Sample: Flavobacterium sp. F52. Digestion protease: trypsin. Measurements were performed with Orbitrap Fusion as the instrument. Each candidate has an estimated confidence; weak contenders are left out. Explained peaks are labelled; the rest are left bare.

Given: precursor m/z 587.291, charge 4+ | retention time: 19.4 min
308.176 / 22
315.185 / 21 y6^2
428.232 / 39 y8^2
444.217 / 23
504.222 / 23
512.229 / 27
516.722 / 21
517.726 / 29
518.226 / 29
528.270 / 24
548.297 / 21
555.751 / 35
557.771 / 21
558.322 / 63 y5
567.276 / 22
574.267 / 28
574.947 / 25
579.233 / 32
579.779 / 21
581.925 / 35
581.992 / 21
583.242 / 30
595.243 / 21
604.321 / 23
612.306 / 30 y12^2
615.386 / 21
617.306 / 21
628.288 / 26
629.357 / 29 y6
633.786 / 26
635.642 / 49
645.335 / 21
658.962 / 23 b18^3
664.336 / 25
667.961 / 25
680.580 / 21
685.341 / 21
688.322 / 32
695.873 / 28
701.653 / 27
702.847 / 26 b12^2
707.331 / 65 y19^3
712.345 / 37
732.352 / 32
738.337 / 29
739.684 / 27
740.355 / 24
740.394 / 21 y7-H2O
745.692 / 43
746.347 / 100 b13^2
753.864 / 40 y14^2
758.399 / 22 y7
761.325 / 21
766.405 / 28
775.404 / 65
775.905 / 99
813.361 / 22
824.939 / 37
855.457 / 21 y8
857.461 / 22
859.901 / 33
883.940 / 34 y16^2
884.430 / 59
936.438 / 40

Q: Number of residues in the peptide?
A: Peptide length = 21 residues.

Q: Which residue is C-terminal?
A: K (lysine).

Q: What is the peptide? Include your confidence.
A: IITDHPYPWHSGSPEAGEKPK [almost certain]

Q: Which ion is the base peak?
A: m/z 746.347 is b13^2: the first 13 residues (IITDHPYPWHSGS), charge 2+.

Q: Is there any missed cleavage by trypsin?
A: Zero.

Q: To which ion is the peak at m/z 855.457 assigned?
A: m/z: 855.457 | Ion: y8 | Description: the last 8 residues (PEAGEKPK), charge 1+

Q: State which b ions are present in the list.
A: b12, b13 and b18.